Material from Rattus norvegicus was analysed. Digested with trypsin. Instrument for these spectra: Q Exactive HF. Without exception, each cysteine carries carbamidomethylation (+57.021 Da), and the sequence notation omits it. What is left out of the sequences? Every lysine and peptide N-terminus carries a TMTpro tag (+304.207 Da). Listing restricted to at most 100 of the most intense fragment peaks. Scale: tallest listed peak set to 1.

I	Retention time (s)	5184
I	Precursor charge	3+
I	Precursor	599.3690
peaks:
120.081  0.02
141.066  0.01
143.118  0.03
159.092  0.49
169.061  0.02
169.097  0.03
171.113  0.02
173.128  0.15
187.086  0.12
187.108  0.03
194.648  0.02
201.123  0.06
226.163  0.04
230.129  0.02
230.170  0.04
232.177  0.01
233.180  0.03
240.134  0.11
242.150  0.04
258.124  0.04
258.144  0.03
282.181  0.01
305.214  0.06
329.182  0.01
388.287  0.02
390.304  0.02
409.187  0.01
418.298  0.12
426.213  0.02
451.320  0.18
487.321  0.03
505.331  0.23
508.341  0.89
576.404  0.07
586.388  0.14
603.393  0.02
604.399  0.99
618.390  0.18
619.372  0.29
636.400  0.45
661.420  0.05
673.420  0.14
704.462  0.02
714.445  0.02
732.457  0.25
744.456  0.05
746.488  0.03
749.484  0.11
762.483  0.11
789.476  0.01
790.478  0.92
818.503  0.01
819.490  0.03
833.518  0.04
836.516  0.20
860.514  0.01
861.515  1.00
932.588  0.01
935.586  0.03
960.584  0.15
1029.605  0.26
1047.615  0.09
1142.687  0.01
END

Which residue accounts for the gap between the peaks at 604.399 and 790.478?
The spacing comes out at 186.079. That corresponds to tryptophan (W), residue mass 186.079.

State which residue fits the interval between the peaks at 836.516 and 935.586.
A difference of 99.070 is observed; it matches valine (V), residue mass 99.068.

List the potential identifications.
{"LSVWAVSLQGK": "99%"}

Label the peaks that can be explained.
143.118 = int(AV-CO) | 159.092 = imm(W) | 169.097 = int(SV-H2O) | 171.113 = int(AV) | 173.128 = int(SL-CO) | 187.108 = int(SV) | 201.123 = int(SL) | 226.163 = y1++ | 230.129 = int(WA-CO) | 240.134 = int(AVS-H2O) | 242.150 = int(LQ) | 258.124 = int(WA) | 258.144 = int(AVS) | 305.214 = intact tag | 329.182 = int(SLQ) | 390.304 = a1 | 418.298 = b1 | 451.320 = y1 | 487.321 = b2-H2O | 505.331 = b2 | 508.341 = y2 | 576.404 = a3 | 586.388 = b3-H2O | 604.399 = b3 | 618.390 = y3-H2O | 619.372 = y3-NH3 | 636.400 = y3 | 732.457 = y4-NH3 | 749.484 = y4 | 762.483 = a4 | 790.478 = b4 | 818.503 = y5-H2O | 819.490 = y5-NH3 | 833.518 = a5 | 836.516 = y5 | 861.515 = b5 | 932.588 = a6 | 935.586 = y6 | 960.584 = b6 | 1029.605 = b7-H2O | 1047.615 = b7 | 1142.687 = b8-H2O

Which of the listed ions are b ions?
b1, b2, b3, b4, b5, b6 and b7.

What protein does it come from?
Tectonin beta-propeller repeat-containing protein 1 (Tecpr1, Q3ZBA0), residues 209 to 219.

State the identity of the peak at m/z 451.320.
For m/z 451.320, the assignment is y1: the last residue (K), charge 1+.